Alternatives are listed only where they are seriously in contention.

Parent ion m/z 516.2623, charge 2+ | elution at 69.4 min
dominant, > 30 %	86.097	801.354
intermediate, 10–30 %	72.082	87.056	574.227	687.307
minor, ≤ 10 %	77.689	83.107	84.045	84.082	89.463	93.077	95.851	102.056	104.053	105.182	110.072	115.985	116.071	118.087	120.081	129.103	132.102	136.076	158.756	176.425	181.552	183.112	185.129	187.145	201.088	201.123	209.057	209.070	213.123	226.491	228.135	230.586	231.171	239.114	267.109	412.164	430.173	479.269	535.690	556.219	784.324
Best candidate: HEYSGLNIV - 0.99
Theoretical neutral mass: 1030.5084 Da | Explained intensity: 76% | Bonds covered: 6 of 8 | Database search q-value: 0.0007 | Species: Homo sapiens | Stretches of unproven order: H1-E2, S4-G5
Fragment assignments: 118.087 is y1, 231.171 is y2, 267.109 is b2, 430.173 is b3, 574.227 is b5, 687.307 is b6, 801.354 is b7, 412.164 is b3-H2O, 556.219 is b5-H2O, 784.324 is b7-NH3, 239.114 is a2, 228.135 is internal-LN, 72.082 is Imm-V, 84.045 is Imm-E-H2O, 86.097 is Imm-L/I, 87.056 is Imm-N, 102.056 is Imm-E, 110.072 is Imm-H, 136.076 is Imm-Y

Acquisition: The analysed material came from Homo sapiens. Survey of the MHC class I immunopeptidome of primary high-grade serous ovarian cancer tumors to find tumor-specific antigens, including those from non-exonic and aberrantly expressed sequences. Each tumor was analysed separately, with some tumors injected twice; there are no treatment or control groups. Experimental condition: material: ovarian tumor tissue; clinical group: high-grade serous ovarian carcinoma; extract: MHC class I immunoprecipitated peptides (W6/32). Measurement was carried out with no protease digestion. Source instrument: Q Exactive HF.